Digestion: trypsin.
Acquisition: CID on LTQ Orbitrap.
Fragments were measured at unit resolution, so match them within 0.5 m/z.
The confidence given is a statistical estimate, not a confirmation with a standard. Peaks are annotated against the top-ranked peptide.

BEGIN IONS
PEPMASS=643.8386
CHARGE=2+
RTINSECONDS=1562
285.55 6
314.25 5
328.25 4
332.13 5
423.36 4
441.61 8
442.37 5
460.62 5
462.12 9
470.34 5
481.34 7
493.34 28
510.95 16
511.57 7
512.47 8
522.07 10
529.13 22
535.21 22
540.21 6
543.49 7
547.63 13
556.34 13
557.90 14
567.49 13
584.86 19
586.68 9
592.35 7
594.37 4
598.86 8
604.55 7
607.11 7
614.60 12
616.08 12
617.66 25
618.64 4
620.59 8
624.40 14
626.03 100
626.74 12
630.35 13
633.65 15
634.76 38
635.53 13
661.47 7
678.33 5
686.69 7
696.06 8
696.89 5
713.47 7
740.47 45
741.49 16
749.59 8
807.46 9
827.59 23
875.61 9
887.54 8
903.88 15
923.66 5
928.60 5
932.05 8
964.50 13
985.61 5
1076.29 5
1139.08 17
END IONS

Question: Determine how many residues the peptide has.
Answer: A total of 13 residues.

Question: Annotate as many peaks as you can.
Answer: 556.34: y5, 740.47: y7 +PS, 827.59: y8 +S, 928.60: y9 +T, 985.61: y10 +G, 493.34: y10^2+, 328.25: y3-H2O, 713.47: b8-H2O, 923.66: b10-H2O, 634.76: parent-H2O^2+, 741.49: y7 M+1

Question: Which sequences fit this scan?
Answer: EATGTSPSPLQAK (near certain)

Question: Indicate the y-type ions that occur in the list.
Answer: y5, y7, y8, y9 and y10.

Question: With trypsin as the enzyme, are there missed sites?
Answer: Zero missed sites.

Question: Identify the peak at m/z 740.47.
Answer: Ion y7 is the peak at m/z 740.47: the last 7 residues (PSPLQAK), charge 1+.

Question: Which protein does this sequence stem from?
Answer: Isoform 5 of Synaptotagmin-like protein 2 (SYTL2, Q9HCH5-7), residues 252 to 264.